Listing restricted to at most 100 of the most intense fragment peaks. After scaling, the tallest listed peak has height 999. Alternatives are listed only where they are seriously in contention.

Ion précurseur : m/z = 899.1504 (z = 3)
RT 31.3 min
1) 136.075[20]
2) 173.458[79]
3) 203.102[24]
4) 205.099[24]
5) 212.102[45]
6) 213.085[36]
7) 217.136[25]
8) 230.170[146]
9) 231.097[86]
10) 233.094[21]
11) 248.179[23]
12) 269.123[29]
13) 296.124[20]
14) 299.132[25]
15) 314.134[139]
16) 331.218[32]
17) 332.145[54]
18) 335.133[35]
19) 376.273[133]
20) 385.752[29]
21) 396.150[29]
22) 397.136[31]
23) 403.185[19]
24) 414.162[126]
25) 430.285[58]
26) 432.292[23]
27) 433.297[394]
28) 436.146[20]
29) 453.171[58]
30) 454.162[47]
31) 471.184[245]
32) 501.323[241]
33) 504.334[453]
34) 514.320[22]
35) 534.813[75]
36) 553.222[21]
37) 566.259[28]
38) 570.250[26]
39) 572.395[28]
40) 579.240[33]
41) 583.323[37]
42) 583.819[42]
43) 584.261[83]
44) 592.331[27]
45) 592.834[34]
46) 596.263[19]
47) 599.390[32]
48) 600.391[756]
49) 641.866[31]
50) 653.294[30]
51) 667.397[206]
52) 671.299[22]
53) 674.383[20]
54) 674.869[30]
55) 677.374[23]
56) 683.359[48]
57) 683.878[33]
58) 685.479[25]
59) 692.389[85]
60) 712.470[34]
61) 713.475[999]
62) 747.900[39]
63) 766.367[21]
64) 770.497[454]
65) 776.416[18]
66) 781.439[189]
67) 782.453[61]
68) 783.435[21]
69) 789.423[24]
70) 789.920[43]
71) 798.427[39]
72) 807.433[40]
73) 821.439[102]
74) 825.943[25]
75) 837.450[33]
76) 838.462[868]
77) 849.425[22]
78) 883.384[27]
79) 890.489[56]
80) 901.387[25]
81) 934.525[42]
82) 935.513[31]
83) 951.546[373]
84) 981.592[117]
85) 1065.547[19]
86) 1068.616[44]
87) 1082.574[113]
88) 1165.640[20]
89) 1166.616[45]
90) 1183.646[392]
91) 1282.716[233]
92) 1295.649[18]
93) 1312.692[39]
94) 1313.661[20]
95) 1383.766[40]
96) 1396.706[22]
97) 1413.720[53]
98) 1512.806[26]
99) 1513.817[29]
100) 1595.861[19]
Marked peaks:
376.273,y1
433.297,y2
504.334,y3
667.397,y4
781.439,y5
838.462,y6
951.546,y7
1413.720,y11
331.218,b1
430.285,b2
501.323,b3
600.391,b4
713.475,b5
770.497,b6
981.592,b8
1068.616,b9
1183.646,b10
1282.716,b11
1383.766,b12
1512.806,b13
821.439,y6-NH3
934.525,y7-NH3
1295.649,y10-NH3
1396.706,y11-NH3
747.900,y12-H2O^2+
1165.640,b10-H2O
1166.616,b10-NH3
572.395,a4
685.479,a5
203.102,internal TE-CO
205.099,internal TM-CO
212.102,internal PN
213.085,internal TE-H2O
231.097,internal TE
233.094,internal TM
269.123,internal GPN
299.132,internal PNS
314.134,internal TET-H2O
332.145,internal TET
335.133,internal GNY
403.185,internal SDVT
414.162,internal PNSD
136.075,imm Y
230.170,whole tag
1513.817,b13 isotope
Sequence: (+229.16)-TVAVIGPNSDVTETMIGNYAGK(+229.16)
Reliability: 99%
Chemical formula: C112[13C]8H197N27[15N]2O38S
Calculated mass: 2694.4304 Da
Mass error: -0.4 ppm
Intensity explained: 77%
Bond coverage: 19 of 21
Neutral mass: 2694.429 Da
Order not fixed by the main ion series: P7-N8, T14-M15

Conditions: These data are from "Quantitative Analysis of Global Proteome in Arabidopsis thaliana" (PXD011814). Organism(s): Arabidopsis thaliana. Quantitative proteomics of Arabidopsis thaliana seedlings comparing the gr1 mutant with wild type. Samples were TMT 6-plex labelled, pooled and fractionated by high pH reverse-phase HPLC, so each run is one fraction of the mixed sample. Experimental condition: material: seedling. The digestion used trypsin. These are HCD spectra acquired on Q Exactive.